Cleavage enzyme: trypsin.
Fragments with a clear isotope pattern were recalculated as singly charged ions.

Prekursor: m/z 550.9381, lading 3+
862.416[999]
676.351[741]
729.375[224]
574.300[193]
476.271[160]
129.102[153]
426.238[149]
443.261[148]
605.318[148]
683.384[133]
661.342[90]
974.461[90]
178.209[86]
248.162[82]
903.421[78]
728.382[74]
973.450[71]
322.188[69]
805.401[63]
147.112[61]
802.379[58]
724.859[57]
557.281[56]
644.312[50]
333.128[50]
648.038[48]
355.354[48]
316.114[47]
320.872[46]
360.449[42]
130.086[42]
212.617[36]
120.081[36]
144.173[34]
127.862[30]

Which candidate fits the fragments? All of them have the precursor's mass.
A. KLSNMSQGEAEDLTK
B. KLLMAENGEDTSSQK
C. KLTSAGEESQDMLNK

Option A. In terms of matched b and y ions, the counts are 10 for A, 1 for B and 1 for C.

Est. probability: 0.99
Fragment matches: y1-H2O (129.102); y1-NH3 (130.086); y1 (147.112); y2 (248.162); internal AED (316.114); b4-NH3 (426.238); b4 (443.261); y4 (476.271); b5-NH3 (557.281); b5 (574.300); y5 (605.318); b6-NH3 (644.312); b6 (661.342); y6 (676.351); y7 (805.401); y8 (862.416); y9-NH3 (973.450)